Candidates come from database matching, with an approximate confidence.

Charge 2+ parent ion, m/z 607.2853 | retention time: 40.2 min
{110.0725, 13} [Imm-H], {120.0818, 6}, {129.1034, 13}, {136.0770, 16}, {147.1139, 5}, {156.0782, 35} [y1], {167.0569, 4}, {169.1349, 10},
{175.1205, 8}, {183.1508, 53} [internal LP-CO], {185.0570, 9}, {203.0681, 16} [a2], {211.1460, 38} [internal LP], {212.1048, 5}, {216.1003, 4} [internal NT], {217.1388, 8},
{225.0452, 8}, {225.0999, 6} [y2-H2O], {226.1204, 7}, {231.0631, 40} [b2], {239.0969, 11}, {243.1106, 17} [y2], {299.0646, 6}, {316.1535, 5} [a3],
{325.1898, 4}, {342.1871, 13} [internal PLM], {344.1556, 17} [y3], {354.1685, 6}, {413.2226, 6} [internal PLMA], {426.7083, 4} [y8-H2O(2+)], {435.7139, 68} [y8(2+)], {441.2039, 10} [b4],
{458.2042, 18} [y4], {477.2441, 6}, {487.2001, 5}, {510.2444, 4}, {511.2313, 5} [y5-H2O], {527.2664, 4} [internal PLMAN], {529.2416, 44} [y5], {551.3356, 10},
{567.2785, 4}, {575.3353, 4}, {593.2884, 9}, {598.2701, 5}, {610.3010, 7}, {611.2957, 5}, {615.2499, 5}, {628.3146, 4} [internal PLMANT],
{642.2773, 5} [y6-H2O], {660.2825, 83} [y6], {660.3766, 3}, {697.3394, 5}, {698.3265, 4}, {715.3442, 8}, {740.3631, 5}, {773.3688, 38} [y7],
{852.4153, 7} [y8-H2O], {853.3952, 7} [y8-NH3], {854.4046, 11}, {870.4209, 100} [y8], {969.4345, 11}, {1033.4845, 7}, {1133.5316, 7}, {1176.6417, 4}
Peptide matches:
#1 DDLPLMANTSH	near certain, 99%
Mods: none
Elemental formula: C50H80N14O19S
Calculated monoisotopic mass: 1212.5445 Da
Error: +9.5 ppm
Explained intensity: 72%
Neutral mass: 1212.556 Da

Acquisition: Taxon: Homo sapiens. Fragmentation mode: HCD.